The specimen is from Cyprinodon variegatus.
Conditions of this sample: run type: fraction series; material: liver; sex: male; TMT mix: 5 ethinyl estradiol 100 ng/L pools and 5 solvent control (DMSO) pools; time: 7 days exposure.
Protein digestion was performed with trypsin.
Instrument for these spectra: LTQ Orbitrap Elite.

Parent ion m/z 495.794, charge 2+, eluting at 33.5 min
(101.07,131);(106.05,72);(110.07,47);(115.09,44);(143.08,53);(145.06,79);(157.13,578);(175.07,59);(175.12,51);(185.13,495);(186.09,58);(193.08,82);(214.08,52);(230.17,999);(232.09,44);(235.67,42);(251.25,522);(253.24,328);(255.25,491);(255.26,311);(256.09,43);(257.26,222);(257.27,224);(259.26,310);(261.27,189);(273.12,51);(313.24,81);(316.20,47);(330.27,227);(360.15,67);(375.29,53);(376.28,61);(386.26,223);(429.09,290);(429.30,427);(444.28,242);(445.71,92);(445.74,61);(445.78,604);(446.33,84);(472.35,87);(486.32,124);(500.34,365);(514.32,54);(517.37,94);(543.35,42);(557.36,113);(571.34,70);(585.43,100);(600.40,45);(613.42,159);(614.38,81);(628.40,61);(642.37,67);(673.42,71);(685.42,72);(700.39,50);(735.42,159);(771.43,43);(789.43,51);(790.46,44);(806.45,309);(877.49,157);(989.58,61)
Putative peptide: LAAK[TMT6plex]QGSS
Confidence: 99%
Runners-up: none found
Explained intensity: 39%
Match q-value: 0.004
Source protein: 40S ribosomal protein S4 (A0A3Q2CY09)
Measured neutral mass: 989.573 Da
Order taken from the database: Q5-G6
Peak assignments: 106.05 y1 +S | 193.08 y2 +S | 735.42 y5 +K[TMT6plex]QG | 806.45 y6 +A | 877.49 y7 +A | 185.13 b2 +LA | 613.42 b4 +AK[TMT6plex] | 175.07 y2-H2O | 232.09 y3-H2O | 360.15 y4-H2O | 789.43 y6-NH3 | 157.13 a2 | 585.43 a4 | 273.12 int. QGS | 500.34 int. AAK[TMT6plex] | 543.35 int. K[TMT6plex]QG | 557.36 int. AK[TMT6plex]Q | 614.38 int. AK[TMT6plex]QG | 628.40 int. AAK[TMT6plex]Q | 101.07 imm Q | 230.17 whole tag